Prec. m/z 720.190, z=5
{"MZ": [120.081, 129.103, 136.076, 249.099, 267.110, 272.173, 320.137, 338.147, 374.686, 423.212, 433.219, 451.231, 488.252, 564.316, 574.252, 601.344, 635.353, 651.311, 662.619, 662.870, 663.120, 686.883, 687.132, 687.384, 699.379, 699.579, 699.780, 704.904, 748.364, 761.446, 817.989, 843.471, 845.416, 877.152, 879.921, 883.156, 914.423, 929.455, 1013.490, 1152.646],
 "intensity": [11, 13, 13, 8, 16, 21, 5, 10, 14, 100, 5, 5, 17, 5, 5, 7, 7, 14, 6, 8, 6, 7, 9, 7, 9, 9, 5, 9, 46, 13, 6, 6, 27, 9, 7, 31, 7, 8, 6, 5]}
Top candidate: none found
Measured neutral mass: 3595.914 Da

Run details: The sample under study is from Bombyx mori. Silkworm proteins, HILIC-enriched and trypsin-digested in solution (or gel bands in-gel digested), run on an Ultimate 3000 nano-HPLC with PepMap precolumn and a Q Exactive HF by LC-MS/MS. Experimental condition: extract: HILIC glycopeptide enrichment, trypsin in-solution digest. Enzymatic digestion was performed using trypsin. The instrument was Q Exactive HF, and the fragmentation method was HCD.